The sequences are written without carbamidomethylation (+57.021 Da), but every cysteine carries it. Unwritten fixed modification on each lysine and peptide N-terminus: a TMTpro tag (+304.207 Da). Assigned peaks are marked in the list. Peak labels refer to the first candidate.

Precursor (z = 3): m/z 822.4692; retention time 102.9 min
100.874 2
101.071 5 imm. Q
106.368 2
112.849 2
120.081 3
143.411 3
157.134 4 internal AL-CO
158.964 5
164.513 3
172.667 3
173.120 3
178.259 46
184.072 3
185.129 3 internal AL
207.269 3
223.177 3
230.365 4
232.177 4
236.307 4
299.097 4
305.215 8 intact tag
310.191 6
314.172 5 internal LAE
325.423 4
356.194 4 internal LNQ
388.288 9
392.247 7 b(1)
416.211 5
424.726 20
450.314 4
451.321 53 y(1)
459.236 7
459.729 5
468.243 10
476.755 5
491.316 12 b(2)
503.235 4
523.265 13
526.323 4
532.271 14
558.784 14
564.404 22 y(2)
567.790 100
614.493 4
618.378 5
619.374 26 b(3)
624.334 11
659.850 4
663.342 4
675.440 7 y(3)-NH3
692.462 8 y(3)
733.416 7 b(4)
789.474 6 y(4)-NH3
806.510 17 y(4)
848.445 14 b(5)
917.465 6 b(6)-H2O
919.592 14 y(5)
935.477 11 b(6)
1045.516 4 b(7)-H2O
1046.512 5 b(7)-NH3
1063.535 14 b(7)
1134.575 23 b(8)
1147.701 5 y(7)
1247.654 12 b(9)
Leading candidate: SVQNDSQALAEVLNQLK
Posterior probability: 0.99
Chemical formula: C94[13C]14H183N25[15N]4O35; Theoretical neutral mass: 2464.3782 Da; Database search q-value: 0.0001; Protein: Desmoplakin (Dsp, E9Q557); Residues: 723-739; Order not fixed by the main ion series: E11-V12

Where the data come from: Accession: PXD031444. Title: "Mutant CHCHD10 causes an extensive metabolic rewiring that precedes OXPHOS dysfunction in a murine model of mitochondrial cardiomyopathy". The material is from Mus musculus. Sample conditions: material: heart. The protease used was trypsin. These are HCD spectra acquired on Orbitrap Fusion Lumos.